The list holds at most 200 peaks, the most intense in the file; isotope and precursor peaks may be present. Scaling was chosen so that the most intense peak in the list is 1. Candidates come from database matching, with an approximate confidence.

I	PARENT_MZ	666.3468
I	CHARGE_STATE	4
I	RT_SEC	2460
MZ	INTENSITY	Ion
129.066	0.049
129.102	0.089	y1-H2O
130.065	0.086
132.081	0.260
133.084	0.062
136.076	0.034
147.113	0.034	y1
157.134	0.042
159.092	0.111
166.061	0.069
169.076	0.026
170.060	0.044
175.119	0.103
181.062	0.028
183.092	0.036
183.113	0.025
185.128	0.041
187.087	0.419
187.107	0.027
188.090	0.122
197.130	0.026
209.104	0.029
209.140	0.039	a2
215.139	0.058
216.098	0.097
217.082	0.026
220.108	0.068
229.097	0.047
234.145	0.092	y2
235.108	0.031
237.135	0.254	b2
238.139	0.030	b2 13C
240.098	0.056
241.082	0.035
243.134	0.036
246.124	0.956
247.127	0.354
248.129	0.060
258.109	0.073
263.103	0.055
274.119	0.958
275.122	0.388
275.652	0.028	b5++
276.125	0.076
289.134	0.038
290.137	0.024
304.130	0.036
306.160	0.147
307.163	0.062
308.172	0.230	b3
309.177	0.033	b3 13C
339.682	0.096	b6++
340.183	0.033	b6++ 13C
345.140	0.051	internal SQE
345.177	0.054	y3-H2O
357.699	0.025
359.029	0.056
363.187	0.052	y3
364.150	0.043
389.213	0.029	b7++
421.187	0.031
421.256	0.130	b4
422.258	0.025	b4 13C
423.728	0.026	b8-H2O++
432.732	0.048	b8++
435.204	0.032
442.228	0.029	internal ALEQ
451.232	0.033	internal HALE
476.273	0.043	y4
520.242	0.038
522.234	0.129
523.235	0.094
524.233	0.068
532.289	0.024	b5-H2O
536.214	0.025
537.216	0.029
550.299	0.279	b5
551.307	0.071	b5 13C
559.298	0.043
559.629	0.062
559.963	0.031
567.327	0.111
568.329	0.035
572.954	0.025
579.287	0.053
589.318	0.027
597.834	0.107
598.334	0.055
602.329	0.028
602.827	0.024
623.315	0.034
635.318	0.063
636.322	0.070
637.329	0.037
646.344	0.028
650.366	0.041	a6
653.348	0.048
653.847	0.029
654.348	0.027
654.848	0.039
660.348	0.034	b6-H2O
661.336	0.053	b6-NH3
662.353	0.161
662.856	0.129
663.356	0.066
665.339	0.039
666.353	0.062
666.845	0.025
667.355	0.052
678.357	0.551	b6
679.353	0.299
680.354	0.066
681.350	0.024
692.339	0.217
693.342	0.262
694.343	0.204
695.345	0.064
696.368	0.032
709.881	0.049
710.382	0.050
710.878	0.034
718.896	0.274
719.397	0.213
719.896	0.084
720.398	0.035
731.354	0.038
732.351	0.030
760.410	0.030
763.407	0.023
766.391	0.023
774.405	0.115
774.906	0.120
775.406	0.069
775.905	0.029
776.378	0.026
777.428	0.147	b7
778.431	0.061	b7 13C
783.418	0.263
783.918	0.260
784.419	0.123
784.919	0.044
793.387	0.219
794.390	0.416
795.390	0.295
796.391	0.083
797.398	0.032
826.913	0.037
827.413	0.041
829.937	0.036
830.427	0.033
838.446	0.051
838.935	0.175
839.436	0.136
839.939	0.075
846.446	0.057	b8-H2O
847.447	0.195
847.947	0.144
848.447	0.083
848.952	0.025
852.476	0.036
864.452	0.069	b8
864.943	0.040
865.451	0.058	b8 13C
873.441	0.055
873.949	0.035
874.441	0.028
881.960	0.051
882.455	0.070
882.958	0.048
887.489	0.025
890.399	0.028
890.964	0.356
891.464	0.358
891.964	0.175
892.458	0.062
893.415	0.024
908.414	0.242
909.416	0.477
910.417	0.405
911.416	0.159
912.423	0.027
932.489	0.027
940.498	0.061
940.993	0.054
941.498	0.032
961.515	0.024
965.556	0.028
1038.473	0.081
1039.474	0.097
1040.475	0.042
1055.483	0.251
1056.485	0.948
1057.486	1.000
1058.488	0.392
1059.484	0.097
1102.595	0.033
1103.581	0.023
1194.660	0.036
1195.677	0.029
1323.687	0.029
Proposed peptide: VHALEQVSQELETQLRMH(cam)LESK, probability 40%; else VHALEQVSQELE(cam)TQLRMHLESK, probability 10%; else VHALEQVSQE(cam)LETQLRMHLESK, probability 10%; else VHALEQVSQELETQLRM(cam)HLESK, probability 10%
Same sequence; the site is what is uncertain.
Precursor neutral mass: 2661.358 Da

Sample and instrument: Derived from Homo sapiens. Sample details: material: lens fiber cells; extract: urea-insoluble fraction. The sample was digested using trypsin. Instrument and fragmentation method: Q Exactive, HCD.